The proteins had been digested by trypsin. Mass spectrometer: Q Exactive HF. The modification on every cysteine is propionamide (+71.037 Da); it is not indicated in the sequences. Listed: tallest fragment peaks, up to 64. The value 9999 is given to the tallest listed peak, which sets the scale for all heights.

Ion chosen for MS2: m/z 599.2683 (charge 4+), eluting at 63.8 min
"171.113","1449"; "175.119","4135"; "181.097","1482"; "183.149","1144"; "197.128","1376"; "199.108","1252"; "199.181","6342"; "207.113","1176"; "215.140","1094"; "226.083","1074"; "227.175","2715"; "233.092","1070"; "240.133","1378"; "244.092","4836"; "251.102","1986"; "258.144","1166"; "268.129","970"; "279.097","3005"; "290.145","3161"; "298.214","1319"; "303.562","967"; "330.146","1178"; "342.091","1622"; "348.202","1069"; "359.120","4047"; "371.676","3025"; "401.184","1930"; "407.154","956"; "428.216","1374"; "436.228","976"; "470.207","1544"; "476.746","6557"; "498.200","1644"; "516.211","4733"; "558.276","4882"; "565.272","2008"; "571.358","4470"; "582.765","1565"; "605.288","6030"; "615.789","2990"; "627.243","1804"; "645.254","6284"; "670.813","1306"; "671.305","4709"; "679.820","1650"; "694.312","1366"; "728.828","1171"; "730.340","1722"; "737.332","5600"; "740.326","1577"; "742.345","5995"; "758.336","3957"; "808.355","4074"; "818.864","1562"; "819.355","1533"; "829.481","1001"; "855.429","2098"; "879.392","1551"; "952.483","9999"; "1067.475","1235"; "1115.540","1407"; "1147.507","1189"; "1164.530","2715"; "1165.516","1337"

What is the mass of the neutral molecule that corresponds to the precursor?
Computed: 2393.044 Da. Method: (m/z − 1.00728) × 4.

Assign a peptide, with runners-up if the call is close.
PTMADELYDQDYPIHSVEDR
Estimated probability: 0.99

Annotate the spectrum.
171.113 a2; 175.119 y1; 181.097 b2-H2O; 199.108 b2; 244.092 DQ internal; 251.102 YD-CO internal; 279.097 YD internal; 290.145 y2; 330.146 b3; 348.202 PIH internal; 359.120 DQD internal; 371.676 y6^2+; 401.184 b4; 407.154 YDQ internal; 428.216 y7^2+; 476.746 y8^2+; 498.200 b5-H2O; 516.211 b5; 558.276 y9^2+; 605.288 y5; 615.789 y10^2+; 627.243 b6-H2O; 645.254 b6; 670.813 y11-H2O^2+; 671.305 y11-NH3^2+; 679.820 y11^2+; 730.340 a7; 737.332 y12^2+; 740.326 b7-H2O; 742.345 y6; 758.336 b7; 818.864 y13^2+; 855.429 y7; 952.483 y8; 1115.540 y9